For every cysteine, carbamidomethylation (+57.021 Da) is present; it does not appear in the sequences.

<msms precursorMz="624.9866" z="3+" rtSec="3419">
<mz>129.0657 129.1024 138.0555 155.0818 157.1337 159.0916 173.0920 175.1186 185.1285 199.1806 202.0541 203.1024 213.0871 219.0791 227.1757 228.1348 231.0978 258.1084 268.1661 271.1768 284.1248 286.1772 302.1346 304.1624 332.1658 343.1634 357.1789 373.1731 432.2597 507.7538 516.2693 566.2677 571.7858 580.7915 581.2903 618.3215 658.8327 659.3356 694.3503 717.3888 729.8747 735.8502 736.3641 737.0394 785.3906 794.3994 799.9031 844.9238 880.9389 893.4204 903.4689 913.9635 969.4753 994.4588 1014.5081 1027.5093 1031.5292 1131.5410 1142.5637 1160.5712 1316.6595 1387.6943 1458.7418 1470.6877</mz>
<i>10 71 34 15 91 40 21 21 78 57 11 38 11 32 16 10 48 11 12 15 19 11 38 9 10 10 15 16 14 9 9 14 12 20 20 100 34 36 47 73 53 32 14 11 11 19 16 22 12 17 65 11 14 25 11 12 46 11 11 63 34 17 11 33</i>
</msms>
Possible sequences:
1) LATEAAGVEQWVGEKER 0.99
Formula: C81H129N23O28; Calculated monoisotopic mass: 1871.9377 Da; Bonds covered: 13 of 16; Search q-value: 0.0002; Observed mass: 1871.938 Da
Labelled peaks: [(129.0657, "int AG"), (155.0818, "int AT-H2O"), (157.1337, "a2+"), (159.0916, "W immonium"), (173.0920, "int AT"), (175.1186, "y1+"), (185.1285, "b2+"), (203.1024, "int TE-CO"), (213.0871, "int TE-H2O"), (228.1348, "int AGV"), (231.0978, "int TE"), (258.1084, "int EQ"), (268.1661, "b3-H2O+"), (284.1248, "int ATE-H2O"), (286.1772, "b3+"), (302.1346, "int ATE"), (304.1624, "y2+"), (357.1789, "int VEQ"), (373.1731, "int ATEA"), (432.2597, "y3+"), (507.7538, "y8-NH3++"), (516.2693, "y8++"), (571.7858, "y9-H2O++"), (580.7915, "y9++"), (581.2903, "y9++ iso1"), (618.3215, "y5+"), (658.8327, "y11++"), (659.3356, "y11++ iso1"), (694.3503, "y12++"), (717.3888, "y6+"), (729.8747, "y13++"), (785.3906, "b15++"), (794.3994, "y14++"), (844.9238, "y15++"), (903.4689, "y7+"), (1014.5081, "y8-NH3+"), (1031.5292, "y8+"), (1142.5637, "y9-H2O+"), (1160.5712, "y9+"), (1316.6595, "y11+"), (1387.6943, "y12+"), (1458.7418, "y13+")]

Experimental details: Digest: trypsin. Analysis was carried out on Q Exactive HF.